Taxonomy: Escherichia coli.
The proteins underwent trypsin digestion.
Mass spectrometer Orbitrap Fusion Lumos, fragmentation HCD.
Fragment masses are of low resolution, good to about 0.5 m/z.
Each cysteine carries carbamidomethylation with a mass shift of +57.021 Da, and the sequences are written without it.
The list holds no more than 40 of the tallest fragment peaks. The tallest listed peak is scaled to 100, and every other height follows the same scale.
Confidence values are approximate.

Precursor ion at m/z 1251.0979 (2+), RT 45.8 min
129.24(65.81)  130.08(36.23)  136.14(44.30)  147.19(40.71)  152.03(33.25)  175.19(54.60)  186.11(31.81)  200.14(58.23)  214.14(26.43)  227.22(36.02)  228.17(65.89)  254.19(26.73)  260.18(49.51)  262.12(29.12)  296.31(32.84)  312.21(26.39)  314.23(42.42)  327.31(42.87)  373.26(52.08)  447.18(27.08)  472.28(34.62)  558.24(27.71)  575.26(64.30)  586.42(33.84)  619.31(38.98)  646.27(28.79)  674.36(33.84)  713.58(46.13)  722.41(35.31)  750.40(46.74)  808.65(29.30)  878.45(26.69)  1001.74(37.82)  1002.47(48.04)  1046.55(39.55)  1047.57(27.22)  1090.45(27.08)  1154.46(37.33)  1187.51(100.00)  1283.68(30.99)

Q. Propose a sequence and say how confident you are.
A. NIVDGNHQM[+15.9949]EPGM[+15.9949]PESFNVLLK - almost certain

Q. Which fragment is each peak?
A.
y1 147.19
a2 200.14
b2 228.17
y2 260.18
b3 327.31
y3 373.26
y4 472.28
y5 586.42
b12-NH3++ or b12-H2O++ 646.27
y12++ 674.36
a7 722.41
b7 750.40
b8 878.45
y17++ 1002.47
y9 1046.55
y9 isotope 1047.57
b10 1154.46

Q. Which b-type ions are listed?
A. b2, b3, b7, b8 and b10.

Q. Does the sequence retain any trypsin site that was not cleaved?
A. Zero missed sites.